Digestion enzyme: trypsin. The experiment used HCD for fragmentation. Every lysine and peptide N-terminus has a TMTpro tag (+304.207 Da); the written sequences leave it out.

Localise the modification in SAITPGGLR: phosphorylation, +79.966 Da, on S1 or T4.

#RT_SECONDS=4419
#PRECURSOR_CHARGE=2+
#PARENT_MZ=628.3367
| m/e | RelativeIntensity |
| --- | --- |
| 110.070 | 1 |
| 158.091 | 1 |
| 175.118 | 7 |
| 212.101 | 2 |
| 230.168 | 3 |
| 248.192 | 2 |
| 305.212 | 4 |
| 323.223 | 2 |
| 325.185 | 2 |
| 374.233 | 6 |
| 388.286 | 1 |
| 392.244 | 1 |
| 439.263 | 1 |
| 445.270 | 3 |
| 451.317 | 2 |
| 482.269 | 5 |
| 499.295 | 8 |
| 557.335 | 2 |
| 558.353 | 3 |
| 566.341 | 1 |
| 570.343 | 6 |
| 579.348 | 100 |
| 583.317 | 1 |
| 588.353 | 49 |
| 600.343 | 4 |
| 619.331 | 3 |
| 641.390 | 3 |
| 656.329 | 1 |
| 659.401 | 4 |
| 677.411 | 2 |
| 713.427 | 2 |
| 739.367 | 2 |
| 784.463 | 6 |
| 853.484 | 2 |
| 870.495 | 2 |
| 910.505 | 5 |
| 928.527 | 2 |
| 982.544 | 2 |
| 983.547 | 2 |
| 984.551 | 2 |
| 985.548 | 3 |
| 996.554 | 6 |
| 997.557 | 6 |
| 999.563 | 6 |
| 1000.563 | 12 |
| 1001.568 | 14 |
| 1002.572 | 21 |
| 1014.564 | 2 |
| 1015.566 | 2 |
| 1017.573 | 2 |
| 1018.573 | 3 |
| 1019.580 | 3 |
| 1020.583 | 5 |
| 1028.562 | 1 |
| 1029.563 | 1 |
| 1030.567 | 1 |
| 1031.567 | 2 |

Take y6 at 600.343, y7 at 713.427 and y8 at 784.463: this evidence fits S1 and not T4. The residue carrying it is S1: S[Phospho]AITPGGLR.

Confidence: very strong, 99%
Matched peaks: p-98^2+ at 579.348, y5 at 499.295, y1 at 175.118, y8 at 784.463, y5-17 at 482.269, b4-98 at 659.401, y6 at 600.343, cleaved tag at 305.212, b3-98 at 558.353, p-18^2+ at 619.331, b2-98 at 445.270, y7 at 713.427, b4-18 at 739.367, int. PGGL at 325.185, int. PGG at 212.101, b7-98 at 870.495, y1-17 at 158.091, y6-17 at 583.317, b3 at 656.329